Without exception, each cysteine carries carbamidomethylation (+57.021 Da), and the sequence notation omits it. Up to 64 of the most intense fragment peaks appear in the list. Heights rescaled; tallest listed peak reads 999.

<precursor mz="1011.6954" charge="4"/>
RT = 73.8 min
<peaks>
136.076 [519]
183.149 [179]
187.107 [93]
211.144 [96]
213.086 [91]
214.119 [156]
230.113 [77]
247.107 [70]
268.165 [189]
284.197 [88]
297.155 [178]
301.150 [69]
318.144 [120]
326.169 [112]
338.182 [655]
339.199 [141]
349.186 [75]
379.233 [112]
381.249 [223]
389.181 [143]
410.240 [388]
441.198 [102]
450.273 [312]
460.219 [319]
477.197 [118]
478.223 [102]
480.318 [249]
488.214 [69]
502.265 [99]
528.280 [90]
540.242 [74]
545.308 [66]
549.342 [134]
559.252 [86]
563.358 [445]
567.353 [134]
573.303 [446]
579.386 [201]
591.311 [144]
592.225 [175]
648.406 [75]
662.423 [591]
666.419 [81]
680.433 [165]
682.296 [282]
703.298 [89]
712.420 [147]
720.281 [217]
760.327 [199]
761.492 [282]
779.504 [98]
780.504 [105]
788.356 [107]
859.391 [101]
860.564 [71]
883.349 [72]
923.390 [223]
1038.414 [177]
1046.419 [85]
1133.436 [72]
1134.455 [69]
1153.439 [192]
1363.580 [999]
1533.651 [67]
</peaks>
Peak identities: 136.076 is imm(Y); 214.119 is b3; 230.113 is int(ATG); 268.165 is int(AVP); 301.150 is int(GAAT); 326.169 is int(PLD); 338.182 is y2; 339.199 is int(AAVP); 381.249 is int(AVPL); 441.198 is int(PLDD); 460.219 is b5-H2O; 477.197 is int(PSYE); 478.223 is b5; 488.214 is int(PDFGA); 540.242 is y4; 559.252 is int(PDFGAA); 573.303 is b6-H2O; 591.311 is b6; 592.225 is int(PSYED); 682.296 is y11^2; 703.298 is y5; 720.281 is int(PSYEDQ); 760.327 is y6; 923.390 is y7; 1038.414 is y8; 1153.439 is y9; 1363.580 is y11
Possible peptides:
  AAAYTIPSYEDQYYSPDFGAATGAAVPLDDYGYSDYR	very likely
Modifications: none
Explained intensity: 53%
Cleavages seen: 11 of 36
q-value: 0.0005
Protein: DNA-directed RNA polymerase subunit beta' (rpoC, P9WGY7)
Location: 1280-1316
Species: Mycobacterium tuberculosis
Measured neutral mass: 4042.752 Da
Stretches of unproven order: Y4-T5, P7-V26, P27-L28, S34-D35, Y36-R37

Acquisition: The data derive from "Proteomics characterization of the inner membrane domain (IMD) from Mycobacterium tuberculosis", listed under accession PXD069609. Source species: Mycobacterium tuberculosis TBR27. The sample: material: inner membrane domain fraction; medium: Middlebrook 7H9 with OADC. Proteolytic enzyme: trypsin. Acquisition instrument: Q Exactive.